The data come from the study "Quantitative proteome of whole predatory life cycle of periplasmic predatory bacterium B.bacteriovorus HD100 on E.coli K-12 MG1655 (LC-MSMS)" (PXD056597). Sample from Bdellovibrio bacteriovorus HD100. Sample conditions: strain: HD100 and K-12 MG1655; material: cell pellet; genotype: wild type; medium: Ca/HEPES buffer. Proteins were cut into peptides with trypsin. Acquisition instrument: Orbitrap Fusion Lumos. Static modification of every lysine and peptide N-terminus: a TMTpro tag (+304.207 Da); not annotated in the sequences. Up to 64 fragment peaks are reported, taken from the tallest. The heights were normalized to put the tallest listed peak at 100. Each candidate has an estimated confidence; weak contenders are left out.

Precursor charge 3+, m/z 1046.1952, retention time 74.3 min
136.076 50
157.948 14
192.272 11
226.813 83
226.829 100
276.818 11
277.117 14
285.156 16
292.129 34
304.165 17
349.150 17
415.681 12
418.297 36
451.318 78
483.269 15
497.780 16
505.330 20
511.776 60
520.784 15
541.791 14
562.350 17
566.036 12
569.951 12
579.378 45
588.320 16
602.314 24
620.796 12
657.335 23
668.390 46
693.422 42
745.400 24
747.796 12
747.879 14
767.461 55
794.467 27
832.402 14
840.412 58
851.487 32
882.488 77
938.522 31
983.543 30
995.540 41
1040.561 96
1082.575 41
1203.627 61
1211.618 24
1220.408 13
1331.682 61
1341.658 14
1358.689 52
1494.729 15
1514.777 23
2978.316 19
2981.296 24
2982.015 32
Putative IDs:
#1 ISYVDTGYQYQGVFESGSGTNQK (0.99)
Mods: only the fixed ones | Formula: C127[13C]14H212N30[15N]4O46 | Calculated monoisotopic mass: 3135.5646 Da | Explained intensity: 64% | Bonds covered: 21 of 22
Explained peaks: 1040.56: b7, 451.32: y1, 882.49: b5, 1203.63: b8, 1331.68: b9, 767.46: b4, 1358.69: y10, 136.08: imm Y, 668.39: b3, 579.38: y2, 693.42: y3, 1082.58: y8, 995.54: y7, 418.30: b1, 292.13: int YQ, 851.49: y5, 938.52: y6, 983.54: b6, 794.47: y4, 1211.62: y9, 1514.78: y12, 505.33: b2, 562.35: y2-NH3, 304.17: int GVF, 349.15: int GYQ, 285.16: int QGV, 1494.73: b10, 541.79: y8 2+, 277.12: int FE, 1341.66: y10-NH3